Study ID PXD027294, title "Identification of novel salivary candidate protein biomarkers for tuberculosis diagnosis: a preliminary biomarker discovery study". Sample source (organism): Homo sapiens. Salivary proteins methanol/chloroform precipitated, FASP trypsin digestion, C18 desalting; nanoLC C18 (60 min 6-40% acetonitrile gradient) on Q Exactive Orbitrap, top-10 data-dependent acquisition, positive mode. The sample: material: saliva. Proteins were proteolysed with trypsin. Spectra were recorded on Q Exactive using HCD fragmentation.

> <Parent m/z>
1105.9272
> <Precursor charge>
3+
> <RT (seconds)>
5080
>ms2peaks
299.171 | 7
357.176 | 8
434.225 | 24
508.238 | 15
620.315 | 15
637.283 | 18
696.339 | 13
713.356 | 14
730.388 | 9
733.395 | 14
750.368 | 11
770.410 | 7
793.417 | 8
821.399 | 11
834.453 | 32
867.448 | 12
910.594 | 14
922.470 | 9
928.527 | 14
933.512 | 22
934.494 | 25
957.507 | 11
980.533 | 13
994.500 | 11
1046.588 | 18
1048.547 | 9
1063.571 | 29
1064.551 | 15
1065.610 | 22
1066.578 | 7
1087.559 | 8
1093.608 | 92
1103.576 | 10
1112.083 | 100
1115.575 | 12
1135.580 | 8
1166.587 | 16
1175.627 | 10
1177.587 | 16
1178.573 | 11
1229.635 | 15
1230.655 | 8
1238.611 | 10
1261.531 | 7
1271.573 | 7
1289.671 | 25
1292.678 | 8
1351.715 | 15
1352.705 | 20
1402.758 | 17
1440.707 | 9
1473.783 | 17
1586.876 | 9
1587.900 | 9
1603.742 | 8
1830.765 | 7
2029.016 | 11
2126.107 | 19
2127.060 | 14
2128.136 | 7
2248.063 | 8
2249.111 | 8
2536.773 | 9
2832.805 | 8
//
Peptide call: TFRPEVHLLPPPSEELALNELVTLTC(cam)LAR
P(correct): 0.99
Error: -3.0 ppm | Bond coverage: 16 of 28 | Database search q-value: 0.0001 | Measured neutral mass: 3314.760 Da | Stretches of unproven order: T1-V6, P12-E15, T25-R29
Identified fragments: 299.171 -> internal ALN, 357.176 -> b6-NH3^2, 434.225 -> b7^2, 508.238 -> internal PPPSE, 620.315 -> y5, 637.283 -> internal PPPSEE, 713.356 -> b6-NH3, 730.388 -> b6, 733.395 -> y6, 834.453 -> y7, 867.448 -> b7, 933.512 -> y8, 957.507 -> b17^2, 980.533 -> b8, 1046.588 -> y9, 1063.571 -> y19^2, 1065.610 -> a9, 1093.608 -> b9, 1103.576 -> y20-NH3^2, 1112.083 -> y20^2, 1135.580 -> b20^2, 1175.627 -> y10, 1289.671 -> y11, 1402.758 -> y12, 1473.783 -> y13, 1586.876 -> y14, 2029.016 -> y18, 2126.107 -> y19